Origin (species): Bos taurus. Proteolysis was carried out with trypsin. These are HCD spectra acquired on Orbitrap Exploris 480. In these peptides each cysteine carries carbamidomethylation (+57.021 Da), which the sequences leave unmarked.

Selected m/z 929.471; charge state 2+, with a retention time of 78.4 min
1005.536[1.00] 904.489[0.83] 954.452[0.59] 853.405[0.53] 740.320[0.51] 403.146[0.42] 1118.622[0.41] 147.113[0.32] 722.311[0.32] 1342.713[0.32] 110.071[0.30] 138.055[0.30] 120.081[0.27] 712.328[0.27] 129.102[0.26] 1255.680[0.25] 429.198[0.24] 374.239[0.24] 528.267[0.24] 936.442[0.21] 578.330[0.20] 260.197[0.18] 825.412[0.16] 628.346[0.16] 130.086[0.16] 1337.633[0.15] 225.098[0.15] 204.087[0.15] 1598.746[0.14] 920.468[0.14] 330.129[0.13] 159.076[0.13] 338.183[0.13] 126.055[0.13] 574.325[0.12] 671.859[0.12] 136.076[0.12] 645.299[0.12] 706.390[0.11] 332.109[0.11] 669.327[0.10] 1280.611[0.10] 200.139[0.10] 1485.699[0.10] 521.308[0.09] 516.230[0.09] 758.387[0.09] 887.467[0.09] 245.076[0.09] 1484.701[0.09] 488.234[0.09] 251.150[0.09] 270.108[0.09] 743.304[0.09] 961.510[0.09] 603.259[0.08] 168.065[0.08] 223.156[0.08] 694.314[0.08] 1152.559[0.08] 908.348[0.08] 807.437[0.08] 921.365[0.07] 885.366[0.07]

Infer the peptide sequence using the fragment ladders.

From precursor m/z 929.471 and charge 2+, the neutral mass comes to 1856.927 Da.

y series read C-terminus first; origin at water plus a proton (19.018):
y1 147.113: +128.095 = K
y2 260.197: +113.084 = L/I
y3 374.239: +114.042 = N
y4 521.308: +147.069 = F
y5 578.330: +57.022 = G
y6 706.390: +128.060 = Q
y7 807.437: +101.047 = T
y8 904.489: +97.052 = P
y9 1005.536: +101.047 = T
y10 1118.622: +113.086 = L/I
y11 1255.680: +137.058 = H
y12 1342.713: +87.033 = S
Delta (MH+ - last y): 515.22 = residues not identified by this step

b ladder, read from the N-terminal end, beginning with a proton (1.007):
b2 159.076: +158.069 = a gap that may be A + S, or G + T (this step gives no order)
b4 403.146: +244.070 = a gap that may be D + E, or M(+15.99) + P (this step gives no order)
b5 516.230: +113.084 = L/I
b6 603.259: +87.029 = S
b7 740.320: +137.061 = H
b8 853.405: +113.085 = L/I
b9 954.452: +101.047 = T
b11 1152.559: +198.107 = a gap that may be P + T (this step gives no order)
b12 1280.611: +128.052 = Q
b13 1337.633: +57.022 = G
b14 1484.701: +147.068 = F
b15 1598.746: +114.045 = N
From the final b ion to the whole peptide (MH+ minus water): 241.18 = a gap that may be K + L/I (this step gives no order)

That gives <158.069><244.070>LSHLTPTQGFNLK; these steps do not settle the rest. Read L as L or I.

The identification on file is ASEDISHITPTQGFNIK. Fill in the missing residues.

Gap 158.069 -> AS (158.069)
Gap 244.070 -> ED (244.070)
Peptide mass: 1856.927 Da (calculated).

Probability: 99%
Interpreted peaks: 1005.536 y9 | 904.489 y8 | 954.452 b9 | 853.405 b8 | 740.320 b7 | 403.146 b4 | 1118.622 y10 | 147.113 y1 | 722.311 b7-H2O | 1342.713 y12 | 110.071 imm(H) | 120.081 imm(F) | 712.328 a7 | 129.102 y1-H2O | 1255.680 y11 | 374.239 y3 | 936.442 b9-H2O | 578.330 y5 | 260.197 y2 | 825.412 a8 | 628.346 y11 2+ | 130.086 y1-NH3 | 1337.633 b13 | 225.098 int(SH) | 1598.746 b15 | 920.468 p-H2O 2+ | 159.076 b2 | 338.183 int(ISH) | 671.859 y12 2+ | 645.299 int(PTQGFN) | 706.390 y6 | 332.109 int(SED) | 669.327 b13 2+ | 1280.611 b12 | 1485.699 b14 isotope | 521.308 y4 | 516.230 b5 | 887.467 y8-NH3 | 245.076 int(ED) | 1484.701 b14 | 488.234 a5 | 251.150 int(HI) | 270.108 b3-H2O | 603.259 b6 | 223.156 int(HI-CO) | 1152.559 b11 | 807.437 y7